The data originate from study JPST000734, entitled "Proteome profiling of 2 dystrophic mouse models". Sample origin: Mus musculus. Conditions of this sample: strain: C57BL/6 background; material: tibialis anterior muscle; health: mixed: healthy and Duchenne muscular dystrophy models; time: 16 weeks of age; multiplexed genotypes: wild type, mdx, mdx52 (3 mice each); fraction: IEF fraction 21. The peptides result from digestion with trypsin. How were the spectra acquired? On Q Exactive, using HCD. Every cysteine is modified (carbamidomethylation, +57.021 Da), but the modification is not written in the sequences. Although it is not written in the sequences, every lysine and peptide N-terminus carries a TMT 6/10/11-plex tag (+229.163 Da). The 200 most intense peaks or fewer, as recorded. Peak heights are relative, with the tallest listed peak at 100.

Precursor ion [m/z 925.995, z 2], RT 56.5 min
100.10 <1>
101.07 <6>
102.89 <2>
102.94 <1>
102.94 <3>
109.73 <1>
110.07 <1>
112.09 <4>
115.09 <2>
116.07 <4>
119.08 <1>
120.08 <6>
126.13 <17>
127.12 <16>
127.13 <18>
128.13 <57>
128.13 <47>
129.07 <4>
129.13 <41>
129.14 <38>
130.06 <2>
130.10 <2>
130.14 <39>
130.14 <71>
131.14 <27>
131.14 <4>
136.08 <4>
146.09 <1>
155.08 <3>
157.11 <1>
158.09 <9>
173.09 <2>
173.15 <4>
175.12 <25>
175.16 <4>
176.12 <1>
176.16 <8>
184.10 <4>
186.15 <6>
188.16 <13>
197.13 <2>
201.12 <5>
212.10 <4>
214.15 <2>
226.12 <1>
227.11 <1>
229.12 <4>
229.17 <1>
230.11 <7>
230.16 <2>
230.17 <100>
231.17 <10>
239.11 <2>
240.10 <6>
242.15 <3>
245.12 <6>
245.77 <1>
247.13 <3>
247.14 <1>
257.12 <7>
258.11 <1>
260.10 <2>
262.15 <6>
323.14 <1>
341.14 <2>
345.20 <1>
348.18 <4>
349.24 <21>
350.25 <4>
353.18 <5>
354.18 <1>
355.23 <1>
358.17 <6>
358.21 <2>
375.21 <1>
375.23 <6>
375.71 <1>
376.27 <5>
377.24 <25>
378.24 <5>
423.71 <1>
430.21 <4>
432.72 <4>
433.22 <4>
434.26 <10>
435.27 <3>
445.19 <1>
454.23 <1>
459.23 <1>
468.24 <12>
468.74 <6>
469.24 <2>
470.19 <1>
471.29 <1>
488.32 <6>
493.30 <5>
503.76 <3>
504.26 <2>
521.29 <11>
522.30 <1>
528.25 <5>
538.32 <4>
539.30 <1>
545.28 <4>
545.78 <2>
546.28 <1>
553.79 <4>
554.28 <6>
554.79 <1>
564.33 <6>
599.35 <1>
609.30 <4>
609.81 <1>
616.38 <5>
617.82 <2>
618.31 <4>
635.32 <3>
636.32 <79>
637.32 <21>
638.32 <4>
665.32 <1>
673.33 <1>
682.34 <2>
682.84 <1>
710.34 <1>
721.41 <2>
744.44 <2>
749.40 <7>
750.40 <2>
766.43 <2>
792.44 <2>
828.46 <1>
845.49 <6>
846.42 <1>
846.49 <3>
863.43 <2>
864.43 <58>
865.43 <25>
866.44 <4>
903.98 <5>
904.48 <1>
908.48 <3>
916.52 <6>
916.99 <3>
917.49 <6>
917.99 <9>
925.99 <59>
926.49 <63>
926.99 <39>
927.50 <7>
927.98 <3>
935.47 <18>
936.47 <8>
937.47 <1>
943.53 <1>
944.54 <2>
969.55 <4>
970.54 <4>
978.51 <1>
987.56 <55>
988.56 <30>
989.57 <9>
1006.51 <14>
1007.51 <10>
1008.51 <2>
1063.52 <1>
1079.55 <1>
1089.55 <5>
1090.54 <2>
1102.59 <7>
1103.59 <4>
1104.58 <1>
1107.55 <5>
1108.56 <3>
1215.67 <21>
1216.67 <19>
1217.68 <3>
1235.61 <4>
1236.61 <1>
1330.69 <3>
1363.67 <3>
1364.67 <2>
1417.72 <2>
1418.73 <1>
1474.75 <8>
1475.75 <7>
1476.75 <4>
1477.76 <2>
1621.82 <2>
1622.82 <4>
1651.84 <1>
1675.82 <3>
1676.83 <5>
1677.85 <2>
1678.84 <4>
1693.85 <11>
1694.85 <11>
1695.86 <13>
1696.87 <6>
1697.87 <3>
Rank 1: FGSDLDAATQQLLSR
Match probability: 0.99
Chemical formula: C77[13C]4H132N21[15N]O27
Calculated mass: 1849.9737 Da
Share of listed intensity explained: 82%
Backbone bonds with an ion: 14 of 14
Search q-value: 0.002
Protein match: ATP synthase F(1) complex subunit alpha, mitochondrial (Atp5f1a, Q03265)
Location: 449-463
Organism: Mus musculus
Stretches of unproven order: none
Fragment assignments: 101.07 immonium Q, 112.09 immonium R-NH3, 120.08 immonium F, 126.13 tag reporter, 127.12 tag reporter, 127.13 tag reporter, 128.13 tag reporter, 128.13 tag reporter, 129.13 tag reporter, 129.14 tag reporter, 130.14 tag reporter, 130.14 tag reporter, 131.14 tag reporter, 131.14 tag reporter, 155.08 int(AT-H2O), 157.11 y1-H2O, 158.09 y1-NH3, 173.09 int(AT), 175.12 y1, 176.12 y1 13C, 201.12 int(LS), 212.10 int(TQ-H2O), 214.15 int(QL-CO), 229.12 int(DL), 230.11 int(TQ), 230.17 tag ion, 231.17 tag ion 13C, 242.15 int(QL), 245.12 y2-NH3, 257.12 int(QQ), 258.11 int(DAA), 262.15 y2, 349.24 a1, 350.25 a1 13C, 355.23 int(QLL), 358.17 int(TQQ), 358.21 y3-NH3, 375.23 y3, 377.24 b1, 378.24 b1 13C, 434.26 b2, 435.27 b2 13C, 471.29 y4-NH3, 488.32 y4, 493.30 a3, 521.29 b3, 522.30 b3 13C, 599.35 y5-NH3, 616.38 y5, 618.31 b4-H2O, 636.32 b4, 637.32 b4 13C, 638.32 b4 13C2, 721.41 a5, 744.44 y6, 749.40 b5, 750.40 b5 13C, 828.46 y7-NH3, 845.49 y7, 846.42 b6-H2O, 846.49 y7 13C, 864.43 b6, 865.43 b6 13C, 866.44 b6 13C2, 916.52 y8, 916.99 prec-H2O 2+, 917.49 prec-H2O 2+ 13C, 917.99 prec-H2O 2+ 13C2, 925.99 prec 2+, 926.49 prec 2+ 13C, 926.99 prec 2+ 13C2, 927.50 prec 2+ 13C3, 935.47 b7, 936.47 b7 13C, 937.47 b7 13C2, 969.55 y9-H2O, 978.51 a8, 987.56 y9, 988.56 y9 13C, 989.57 y9 13C2, 1006.51 b8, 1007.51 b8 13C, 1008.51 b8 13C2, 1079.55 a9, 1089.55 b9-H2O, 1090.54 b9-H2O 13C, 1102.59 y10, 1103.59 y10 13C, 1107.55 b9, 1108.56 b9 13C, 1215.67 y11, 1216.67 y11 13C, 1217.68 y11 13C2, 1235.61 b10, 1236.61 b10 13C, 1330.69 y12, 1363.67 b11, 1364.67 b11 13C, 1417.72 y13, 1418.73 y13 13C, 1474.75 y14, 1475.75 y14 13C, 1476.75 y14 13C2, 1477.76 y14 13C3